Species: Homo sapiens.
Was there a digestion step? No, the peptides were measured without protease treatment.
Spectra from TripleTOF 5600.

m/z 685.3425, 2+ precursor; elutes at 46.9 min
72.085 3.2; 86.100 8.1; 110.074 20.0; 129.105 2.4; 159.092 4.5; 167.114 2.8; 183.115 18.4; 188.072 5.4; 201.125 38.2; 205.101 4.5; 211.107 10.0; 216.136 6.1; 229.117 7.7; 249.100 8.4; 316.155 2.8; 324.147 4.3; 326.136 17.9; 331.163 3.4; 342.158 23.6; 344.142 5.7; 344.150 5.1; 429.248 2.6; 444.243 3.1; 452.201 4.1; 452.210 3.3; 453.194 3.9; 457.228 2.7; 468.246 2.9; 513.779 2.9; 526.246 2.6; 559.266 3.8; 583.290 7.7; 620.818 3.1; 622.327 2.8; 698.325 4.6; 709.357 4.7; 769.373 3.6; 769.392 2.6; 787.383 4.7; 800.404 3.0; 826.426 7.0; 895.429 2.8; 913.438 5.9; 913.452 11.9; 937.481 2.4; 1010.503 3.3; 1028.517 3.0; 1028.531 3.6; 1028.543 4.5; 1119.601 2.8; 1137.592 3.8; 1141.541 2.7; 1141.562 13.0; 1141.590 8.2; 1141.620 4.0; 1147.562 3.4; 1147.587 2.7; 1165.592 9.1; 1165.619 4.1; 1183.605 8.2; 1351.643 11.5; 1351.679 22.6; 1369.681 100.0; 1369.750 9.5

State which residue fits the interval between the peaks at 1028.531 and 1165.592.
Here the gap is 137.061, a match for histidine (H) with its residue mass of 137.059.

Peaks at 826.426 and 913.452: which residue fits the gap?
The distance between the peaks is 87.026, which fits the residue mass of serine (S), 87.032.

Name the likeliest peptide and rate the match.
{"EVDLSKDIQHW": "99%"}

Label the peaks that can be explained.
110.074 [imm. H], 159.092 [imm. W], 201.125 [a2], 205.101 [y1], 211.107 [b2-H2O], 216.136 [internal SK], 229.117 [b2], 316.155 [a3], 324.147 [y2-H2O], 326.136 [b3-H2O], 331.163 [internal SKD], 342.158 [y2], 344.142 [b3], 444.243 [internal DLSK], 452.201 [y3-H2O], 453.194 [y3-NH3], 457.228 [b4], 513.779 [y8^2], 526.246 [b5-H2O], 583.290 [y4], 620.818 [y10^2], 698.325 [y5], 769.373 [b7-H2O], 787.383 [b7], 826.426 [y6], 895.429 [y7-H2O], 913.452 [y7], 1010.503 [b9-H2O], 1028.531 [b9], 1137.592 [a10], 1141.562 [y9], 1147.562 [b10-H2O], 1165.592 [b10], 1369.681 [parent]

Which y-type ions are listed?
y1, y2, y4, y5, y6, y7, y8, y9 and y10.

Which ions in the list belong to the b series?
b2, b3, b4, b7, b9 and b10.

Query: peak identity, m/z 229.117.
m/z 229.117 is identified as b2, representing the first 2 residues (EV), charge 1+.